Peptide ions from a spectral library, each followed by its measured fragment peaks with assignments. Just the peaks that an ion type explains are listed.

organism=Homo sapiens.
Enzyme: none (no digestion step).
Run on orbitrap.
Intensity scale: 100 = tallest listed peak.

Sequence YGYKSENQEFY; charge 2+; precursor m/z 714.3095
<peaks>
120.081=67 (F immonium)
136.076=100 (Y immonium)
182.082=14 (y1)
193.098=9 (a2)
221.093=9 (b2)
243.110=3 (internal NQ)
258.110=2 (internal QE)
292.167=3 (internal YK)
329.151=9 (y2)
384.157=2 (b3)
485.719=2 (b8^2+)
599.284=3 (b5)
710.320=2 (b6-H2O)
728.328=6 (b6)
842.373=14 (b7)
970.431=5 (b8)
1082.452=3 (b9-NH3)
1099.474=4 (b9)
</peaks>
Confidence: confident, 99%

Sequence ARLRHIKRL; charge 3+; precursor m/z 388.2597
<peaks>
110.071=29 (H immonium)
112.087=6 (R-NH3 immonium)
211.119=14 (b2-NH3)
228.145=6 (b2)
249.169=10 (b4^2+)
271.177=4 (y2-NH3)
288.203=10 (y2)
309.185=6 (b5-NH3^2+)
374.240=6 (b6^2+)
399.272=5 (y3-NH3)
403.262=7 (y6-NH3^2+)
416.298=28 (y3)
480.304=8 (b4-NH3)
529.382=18 (y4)
617.362=17 (b5-NH3)
666.441=22 (y5)
822.542=21 (y6)
875.567=33 (b7)
918.593=6 (y7-NH3)
935.626=16 (y7)
1014.644=14 (b8-NH3)
1074.699=17 (y8-NH3)
1162.763=100 (prec)
</peaks>
Confidence: confident, 99%

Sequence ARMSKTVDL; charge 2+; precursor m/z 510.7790
<peaks>
132.102=23 (y1)
211.119=18 (b2-NH3)
228.146=8 (b2)
229.119=7 (y2-H2O)
247.129=20 (y2)
378.713=8 (b7-H2O^2+)
387.718=9 (b7^2+)
445.232=13 (b8^2+)
446.218=9 (b4)
556.301=5 (b5-H2O)
574.313=68 (b5)
647.365=38 (a6)
657.350=69 (b6-H2O)
675.360=69 (b6)
746.435=100 (a7)
774.433=8 (b7)
889.456=14 (b8)
</peaks>
Confidence: confident, 99%

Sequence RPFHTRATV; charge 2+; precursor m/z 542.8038
<peaks>
110.071=20 (H immonium)
112.087=29 (R-NH3 immonium)
237.135=20 (b2-NH3)
254.162=16 (b2)
425.228=18 (b7-NH3^2+)
484.266=16 (b8^2+)
533.799=34 (prec-H2O^2+)
538.289=20 (b4)
547.319=13 (y5)
684.379=38 (y6)
778.409=99 (b6-NH3)
795.436=35 (b6)
831.447=29 (y7)
928.502=100 (y8)
</peaks>
Confidence: confident, 99%

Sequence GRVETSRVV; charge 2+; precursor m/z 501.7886
<peaks>
112.087=2 (R-NH3 immonium)
118.086=2 (y1)
197.103=12 (b2-NH3)
214.130=4 (b2)
217.155=1 (y2)
296.172=1 (b3-NH3)
385.201=2 (b7-NH3^2+)
442.240=4 (b4)
460.287=1 (y4)
543.289=4 (b5)
561.335=8 (y5)
602.327=2 (a6)
612.309=1 (b6-H2O)
630.320=2 (b6)
672.367=3 (y6-H2O)
690.378=15 (y6)
758.425=2 (a7)
769.395=12 (b7-NH3)
786.421=12 (b7)
789.446=14 (y7)
868.465=1 (b8-NH3)
885.488=2 (b8)
928.520=6 (y8-NH3)
1002.568=100 (prec)
</peaks>
Confidence: confident, 99%